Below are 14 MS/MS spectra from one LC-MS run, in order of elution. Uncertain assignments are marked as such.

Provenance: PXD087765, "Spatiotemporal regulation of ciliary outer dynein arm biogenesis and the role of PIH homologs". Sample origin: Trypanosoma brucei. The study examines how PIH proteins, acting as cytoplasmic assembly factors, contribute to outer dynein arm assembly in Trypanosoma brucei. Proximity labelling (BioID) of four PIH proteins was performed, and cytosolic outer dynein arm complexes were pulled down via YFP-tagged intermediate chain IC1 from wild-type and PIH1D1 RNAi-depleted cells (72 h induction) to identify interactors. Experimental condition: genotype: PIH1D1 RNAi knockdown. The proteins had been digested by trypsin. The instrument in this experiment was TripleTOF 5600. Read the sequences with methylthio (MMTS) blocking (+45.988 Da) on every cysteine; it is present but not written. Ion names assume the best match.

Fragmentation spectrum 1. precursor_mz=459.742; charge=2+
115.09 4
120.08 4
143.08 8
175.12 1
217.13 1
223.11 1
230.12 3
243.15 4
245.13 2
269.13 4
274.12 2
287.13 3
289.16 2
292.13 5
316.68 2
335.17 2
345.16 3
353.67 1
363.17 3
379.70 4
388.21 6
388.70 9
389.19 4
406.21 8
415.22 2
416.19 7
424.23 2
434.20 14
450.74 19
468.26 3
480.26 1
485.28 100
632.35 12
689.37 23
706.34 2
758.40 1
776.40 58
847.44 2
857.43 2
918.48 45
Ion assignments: none made
Sequence: not identified

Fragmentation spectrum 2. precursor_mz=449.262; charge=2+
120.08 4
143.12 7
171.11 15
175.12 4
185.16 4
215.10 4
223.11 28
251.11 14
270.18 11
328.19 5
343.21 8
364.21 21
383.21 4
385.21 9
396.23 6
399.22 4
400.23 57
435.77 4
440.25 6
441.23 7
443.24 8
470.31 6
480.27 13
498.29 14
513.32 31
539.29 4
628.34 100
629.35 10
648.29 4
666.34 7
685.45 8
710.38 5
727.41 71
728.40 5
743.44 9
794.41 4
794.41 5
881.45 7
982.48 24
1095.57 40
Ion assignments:
| m/z | ion |
|---|---|
| 175.12 | y1 +R |
| 400.23 | y3 +PQ |
| 513.32 | y4 +L |
| 628.34 | y5 +D |
| 727.41 | y6 +V |
| 364.21 | y6²⁺ |
| 171.11 | b2 +GL |
| 270.18 | b3 +V |
| 385.21 | b4 +D |
| 498.29 | b5 +L |
| 383.21 | y3-NH3 |
| 710.38 | y6-NH3 |
| 143.12 | a2 |
| 440.25 | p-H2O²⁺ |
| 215.10 | internal VD |
| 328.19 | internal LVD |
| 629.35 | y5+i |
Sequence: GLVDLPQR
Reliability: 85%
Calculated mass: 896.5080 Da

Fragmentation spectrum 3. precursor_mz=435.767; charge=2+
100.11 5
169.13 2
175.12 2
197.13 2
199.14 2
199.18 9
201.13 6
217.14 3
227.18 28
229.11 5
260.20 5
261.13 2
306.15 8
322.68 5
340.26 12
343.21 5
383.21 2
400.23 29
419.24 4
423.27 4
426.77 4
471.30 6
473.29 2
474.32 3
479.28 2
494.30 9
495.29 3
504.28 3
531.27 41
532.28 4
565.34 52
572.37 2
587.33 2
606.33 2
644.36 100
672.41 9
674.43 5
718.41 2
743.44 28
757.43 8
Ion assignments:
| m/z | ion |
|---|---|
| 175.12 | y1 +R |
| 343.21 | y3 +PA |
| 400.23 | y4 +G |
| 531.27 | y5 +M |
| 644.36 | y6 +L |
| 322.68 | y6²⁺ |
| 757.43 | y7 +L |
| 227.18 | b2 +LL |
| 340.26 | b3 +L |
| 471.30 | b4 +M |
| 383.21 | y4-NH3 |
| 199.18 | a2 |
| 426.77 | p-H2O²⁺ |
| 532.28 | y5+i |
Sequence: LLLMGPAR
Reliability: 90%
Calculated mass: 869.5157 Da

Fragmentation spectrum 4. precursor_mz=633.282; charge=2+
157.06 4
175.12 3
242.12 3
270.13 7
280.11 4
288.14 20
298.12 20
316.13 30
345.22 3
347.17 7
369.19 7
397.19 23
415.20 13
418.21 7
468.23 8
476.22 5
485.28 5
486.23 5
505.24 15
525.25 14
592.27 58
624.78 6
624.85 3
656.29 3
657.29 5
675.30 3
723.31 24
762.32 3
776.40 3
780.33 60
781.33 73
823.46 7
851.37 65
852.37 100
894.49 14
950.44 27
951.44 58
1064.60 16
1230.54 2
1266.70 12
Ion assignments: none made
Sequence: unassigned

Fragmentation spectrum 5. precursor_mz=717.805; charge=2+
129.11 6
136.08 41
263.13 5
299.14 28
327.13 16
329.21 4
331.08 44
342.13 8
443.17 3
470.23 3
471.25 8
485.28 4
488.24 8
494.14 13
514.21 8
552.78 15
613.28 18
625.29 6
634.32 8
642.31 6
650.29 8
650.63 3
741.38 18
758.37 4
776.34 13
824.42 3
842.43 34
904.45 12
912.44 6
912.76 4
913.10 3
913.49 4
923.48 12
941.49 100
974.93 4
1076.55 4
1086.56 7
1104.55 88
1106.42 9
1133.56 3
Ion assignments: none made
Sequence: no reliable match

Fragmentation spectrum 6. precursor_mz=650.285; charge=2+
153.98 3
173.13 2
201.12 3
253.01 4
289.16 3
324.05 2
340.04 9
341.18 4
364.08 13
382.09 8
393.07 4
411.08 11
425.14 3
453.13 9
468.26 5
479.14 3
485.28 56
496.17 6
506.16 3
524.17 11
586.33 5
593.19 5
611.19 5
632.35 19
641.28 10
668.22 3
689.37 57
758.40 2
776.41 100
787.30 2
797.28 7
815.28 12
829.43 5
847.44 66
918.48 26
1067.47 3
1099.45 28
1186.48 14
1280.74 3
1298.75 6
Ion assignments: none made
Sequence: unknown

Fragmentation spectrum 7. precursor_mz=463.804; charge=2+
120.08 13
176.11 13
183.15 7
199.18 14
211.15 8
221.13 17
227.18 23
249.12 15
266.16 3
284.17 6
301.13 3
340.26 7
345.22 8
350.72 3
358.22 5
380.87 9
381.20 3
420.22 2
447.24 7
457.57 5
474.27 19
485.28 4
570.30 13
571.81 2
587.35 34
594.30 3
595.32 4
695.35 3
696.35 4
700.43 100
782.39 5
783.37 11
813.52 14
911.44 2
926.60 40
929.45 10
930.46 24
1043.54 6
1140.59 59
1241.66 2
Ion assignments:
| m/z | ion |
|---|---|
| 345.22 | y3 +GIR |
| 474.27 | y4 +E |
| 587.35 | y5 +L |
| 700.43 | y6 +L |
| 350.72 | y6²⁺ |
| 813.52 | y7 +L |
| 227.18 | b2 +LL |
| 340.26 | b3 +L |
| 199.18 | a2 |
| 926.60 | p |
Sequence: LLLLEGIR
Reliability: 90%
Calculated mass: 925.5961 Da

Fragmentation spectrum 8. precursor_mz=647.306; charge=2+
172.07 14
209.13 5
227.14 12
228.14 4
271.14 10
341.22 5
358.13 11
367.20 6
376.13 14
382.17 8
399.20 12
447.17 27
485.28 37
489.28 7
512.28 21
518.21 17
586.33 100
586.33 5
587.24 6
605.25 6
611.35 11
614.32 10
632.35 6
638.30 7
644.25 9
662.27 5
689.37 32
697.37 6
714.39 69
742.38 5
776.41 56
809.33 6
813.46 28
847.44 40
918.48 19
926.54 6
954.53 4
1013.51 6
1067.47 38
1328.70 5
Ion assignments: none made
Sequence: no confident match

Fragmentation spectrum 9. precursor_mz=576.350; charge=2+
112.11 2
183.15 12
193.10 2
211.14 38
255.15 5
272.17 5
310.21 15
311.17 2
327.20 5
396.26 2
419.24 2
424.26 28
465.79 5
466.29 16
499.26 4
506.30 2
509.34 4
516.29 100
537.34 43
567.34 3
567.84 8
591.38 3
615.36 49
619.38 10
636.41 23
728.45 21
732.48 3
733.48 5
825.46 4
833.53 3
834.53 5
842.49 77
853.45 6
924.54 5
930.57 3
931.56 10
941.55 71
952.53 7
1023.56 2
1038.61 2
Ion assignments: none made
Sequence: no confident match

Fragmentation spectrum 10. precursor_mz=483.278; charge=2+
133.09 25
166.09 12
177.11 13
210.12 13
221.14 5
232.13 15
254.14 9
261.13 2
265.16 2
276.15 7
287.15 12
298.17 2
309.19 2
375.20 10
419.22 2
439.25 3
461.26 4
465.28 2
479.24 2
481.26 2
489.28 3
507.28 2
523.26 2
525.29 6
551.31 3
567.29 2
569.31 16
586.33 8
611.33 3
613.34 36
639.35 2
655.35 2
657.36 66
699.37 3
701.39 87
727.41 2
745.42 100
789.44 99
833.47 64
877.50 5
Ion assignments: none made
Sequence: no confident match

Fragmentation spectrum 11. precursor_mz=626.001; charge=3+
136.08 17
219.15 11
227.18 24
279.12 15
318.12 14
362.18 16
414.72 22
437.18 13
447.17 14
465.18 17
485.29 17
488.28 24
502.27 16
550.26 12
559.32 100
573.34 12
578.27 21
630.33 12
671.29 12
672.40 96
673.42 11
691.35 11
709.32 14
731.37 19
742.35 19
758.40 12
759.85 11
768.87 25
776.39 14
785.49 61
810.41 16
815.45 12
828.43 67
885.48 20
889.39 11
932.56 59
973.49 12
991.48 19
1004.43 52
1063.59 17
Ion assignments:
| m/z | ion |
|---|---|
| 502.27 | y4 |
| 630.33 | y5 +Q |
| 731.37 | y6 +T |
| 828.43 | y7 +P |
| 414.72 | y7²⁺ |
| 991.48 | y8 +Y |
| 768.87 | y13²⁺ |
| 227.18 | b2 +LL |
| 885.48 | b8 |
| 810.41 | y7-H2O |
| 973.49 | y8-H2O |
| 759.85 | y13-H2O²⁺ |
| 447.17 | internal PLSC |
| 136.08 | Y immonium |
Sequence: LLIPLSCVYPTQAQQR
Reliability: 90%
Calculated mass: 1874.9747 Da

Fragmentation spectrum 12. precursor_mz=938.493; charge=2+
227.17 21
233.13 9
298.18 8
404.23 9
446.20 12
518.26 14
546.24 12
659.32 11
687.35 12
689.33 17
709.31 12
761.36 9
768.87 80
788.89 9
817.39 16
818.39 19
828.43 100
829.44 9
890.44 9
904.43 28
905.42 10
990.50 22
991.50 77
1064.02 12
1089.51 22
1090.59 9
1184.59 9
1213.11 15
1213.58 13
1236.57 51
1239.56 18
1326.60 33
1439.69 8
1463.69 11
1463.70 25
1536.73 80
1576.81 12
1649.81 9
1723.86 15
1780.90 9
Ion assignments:
| m/z | ion |
|---|---|
| 828.43 | y7 |
| 991.50 | y8 +Y |
| 1090.59 | y9 +V |
| 1239.56 | y10 +C |
| 1326.60 | y11 +S |
| 1439.69 | y12 +L |
| 1536.73 | y13 +P |
| 768.87 | y13²⁺ |
| 1649.81 | y14 +I |
| 227.17 | b2 +LL |
| 298.18 | internal PLS |
| 546.24 | internal PLSCV |
| 709.31 | internal PLSCVY |
| 829.44 | y7+i |
Sequence: LLIPLSCVYPTQAQQR
Reliability: 99%
Calculated mass: 1874.9747 Da

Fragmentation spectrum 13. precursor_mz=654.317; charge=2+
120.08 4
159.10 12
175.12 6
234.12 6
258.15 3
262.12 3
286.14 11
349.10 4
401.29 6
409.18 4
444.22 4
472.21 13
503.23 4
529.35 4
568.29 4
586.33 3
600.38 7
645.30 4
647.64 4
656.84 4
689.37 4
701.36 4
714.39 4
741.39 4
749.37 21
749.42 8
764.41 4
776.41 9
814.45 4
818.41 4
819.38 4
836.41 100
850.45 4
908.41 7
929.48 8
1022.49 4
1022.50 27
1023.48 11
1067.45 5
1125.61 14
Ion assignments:
| m/z | ion |
|---|---|
| 175.12 | y1 +R |
| 401.29 | y3 +LL |
| 529.35 | y4 +Q |
| 600.38 | y5 +A |
| 749.37 | y6 +C |
| 836.41 | y7 +S |
| 1022.50 | y8 +W |
| 568.29 | y9²⁺ +L |
| 286.14 | b3 +GDL |
| 472.21 | b4 +W |
| 818.41 | y7-H2O |
| 819.38 | y7-NH3 |
| 503.23 | y8-NH3²⁺ |
| 258.15 | a3 |
| 444.22 | a4 |
| 645.30 | p-H2O²⁺ |
| 349.10 | internal CAQ |
Sequence: GDLWSCAQLLR
Reliability: 99%
Calculated mass: 1306.6162 Da

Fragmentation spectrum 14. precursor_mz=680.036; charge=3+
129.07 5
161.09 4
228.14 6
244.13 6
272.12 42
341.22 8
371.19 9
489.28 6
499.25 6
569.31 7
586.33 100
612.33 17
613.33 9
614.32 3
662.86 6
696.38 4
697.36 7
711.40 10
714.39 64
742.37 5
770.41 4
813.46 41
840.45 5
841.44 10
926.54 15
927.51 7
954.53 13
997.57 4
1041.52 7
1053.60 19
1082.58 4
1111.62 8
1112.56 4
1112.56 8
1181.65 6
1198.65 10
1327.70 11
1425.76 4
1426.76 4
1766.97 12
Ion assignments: none made
Sequence: no confident match